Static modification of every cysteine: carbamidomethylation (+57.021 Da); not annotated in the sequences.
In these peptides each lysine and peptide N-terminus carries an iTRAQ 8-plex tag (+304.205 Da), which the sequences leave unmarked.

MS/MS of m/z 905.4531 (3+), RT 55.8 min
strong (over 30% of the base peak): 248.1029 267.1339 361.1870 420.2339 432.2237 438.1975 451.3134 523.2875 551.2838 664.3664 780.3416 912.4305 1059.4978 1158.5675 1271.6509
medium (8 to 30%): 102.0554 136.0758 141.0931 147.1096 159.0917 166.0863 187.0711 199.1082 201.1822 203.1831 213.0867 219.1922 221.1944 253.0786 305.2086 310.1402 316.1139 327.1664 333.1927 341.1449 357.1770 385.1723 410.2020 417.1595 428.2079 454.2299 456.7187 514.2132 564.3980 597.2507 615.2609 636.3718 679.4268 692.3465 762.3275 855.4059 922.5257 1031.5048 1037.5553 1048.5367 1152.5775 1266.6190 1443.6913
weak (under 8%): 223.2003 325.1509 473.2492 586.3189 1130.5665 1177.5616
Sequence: DTGNYGFVLPPDQIIPTGEETF, probability 0.90
PTMs: only the fixed ones; Chemical formula: C117[13C]7H184N27[15N]O40; Calculated monoisotopic mass: 2713.3430 Da; Intensity explained: 55%; Species: Penaeus vannamei; Measured neutral mass: 2713.337 Da; Specificity: one end was not made by the enzyme
What each peak is: 102.0554 = imm(E), 136.0758 = imm(Y), 166.0863 = y_1, 267.1339 = y_2, 305.2086 = tag ion, 310.1402 = internal PPD, 316.1139 = internal GEE, 341.1449 = internal PDQ, 357.1770 = internal DQI, 385.1723 = internal PTGE, 417.1595 = internal TGEE, 420.2339 = b_1, 438.1975 = internal PPDQ, 454.2299 = internal PDQI, 514.2132 = internal PTGEE, 615.2609 = internal PTGEET, 664.3664 = internal PPDQII, 692.3465 = b_4, 762.3275 = y_7-H2O, 780.3416 = y_7, 855.4059 = b_5, 912.4305 = b_6, 1031.5048 = a_7, 1059.4978 = b_7, 1130.5665 = a_8, 1158.5675 = b_8, 1271.6509 = b_9, 1443.6913 = y_13

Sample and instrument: The biological source of the sample is Penaeus vannamei. Experimental condition: material: hepatopancreas; treatment: white spot syndrome virus infection; time: 12 h post infection. The sample was digested using trypsin. Spectra were acquired on Q Exactive HF.